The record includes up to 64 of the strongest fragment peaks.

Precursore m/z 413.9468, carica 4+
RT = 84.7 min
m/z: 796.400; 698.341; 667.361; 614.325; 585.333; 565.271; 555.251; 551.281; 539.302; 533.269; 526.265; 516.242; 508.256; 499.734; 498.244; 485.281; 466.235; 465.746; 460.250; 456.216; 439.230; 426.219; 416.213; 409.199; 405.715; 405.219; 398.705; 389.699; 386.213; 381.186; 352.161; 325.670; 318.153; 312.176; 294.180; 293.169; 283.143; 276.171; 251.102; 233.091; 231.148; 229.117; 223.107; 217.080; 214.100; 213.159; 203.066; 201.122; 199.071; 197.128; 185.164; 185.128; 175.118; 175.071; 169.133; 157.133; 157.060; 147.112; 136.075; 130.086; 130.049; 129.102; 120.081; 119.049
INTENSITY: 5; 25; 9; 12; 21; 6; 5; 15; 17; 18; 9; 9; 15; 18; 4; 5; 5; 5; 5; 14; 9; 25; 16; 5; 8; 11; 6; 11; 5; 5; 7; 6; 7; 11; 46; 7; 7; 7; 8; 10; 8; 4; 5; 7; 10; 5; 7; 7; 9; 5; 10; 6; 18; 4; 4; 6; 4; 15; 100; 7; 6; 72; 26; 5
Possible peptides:
1. KYFSESDEQINHR	99%
Modified residues: none; Molecular formula: C71H105N21O25; Calculated mass: 1651.7590 Da; Share of listed intensity explained: 39%; Bonds covered: 10 of 12; Precursor neutral mass: 1651.758 Da
Ions assigned: 175.118 y1, 312.176 y2, 426.219 y3, 539.302 y4, 667.361 y5, 796.400 y6, 398.705 y6^2, 456.216 y7^2, 499.734 y8^2, 439.230 b3, 526.265 b4, 325.670 y5-NH3^2, 389.699 y6-H2O^2, 555.251 y9-H2O^2, 508.256 b4-H2O, 120.081 imm. F, 136.075 imm. Y

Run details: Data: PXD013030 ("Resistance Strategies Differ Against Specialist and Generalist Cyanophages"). Sample details: organism: Synechococcus; treatment: cyanophage infection. Protease used: trypsin. Tandem mass spectra were obtained on Q Exactive by means of HCD fragmentation.